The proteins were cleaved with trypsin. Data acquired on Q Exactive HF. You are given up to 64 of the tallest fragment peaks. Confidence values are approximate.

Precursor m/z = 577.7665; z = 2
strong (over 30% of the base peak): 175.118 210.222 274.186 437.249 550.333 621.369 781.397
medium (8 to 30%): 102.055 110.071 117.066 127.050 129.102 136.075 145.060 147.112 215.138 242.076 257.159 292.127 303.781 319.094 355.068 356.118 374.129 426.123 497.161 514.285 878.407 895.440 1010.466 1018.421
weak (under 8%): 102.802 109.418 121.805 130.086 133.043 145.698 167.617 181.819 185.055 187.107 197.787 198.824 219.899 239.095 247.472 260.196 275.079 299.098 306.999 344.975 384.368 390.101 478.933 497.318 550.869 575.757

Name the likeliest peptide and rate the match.
GSDNC[+57.0215]ALYVR
Chance of being right: 99%

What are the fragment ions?
621.369 [y5], 437.249 [y3], 550.333 [y4], 781.397 [y6], 175.118 [y1], 274.186 [y2], 895.440 [y7], 374.129 [b4], 145.060 [b2], 117.066 [a2], 136.075 [Imm-Y], 1010.466 [y8], 242.076 [b3-H2O], 356.118 [b4-H2O], 257.159 [y2-NH3], 127.050 [b2-H2O], 878.407 [y7-NH3], 133.043 [Imm-C(cam)], 275.079 [int. NC[+57.0215]]

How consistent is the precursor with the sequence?
Theoretical m/z = 577.7666, thus error = -0.1 ppm.

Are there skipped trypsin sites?
None.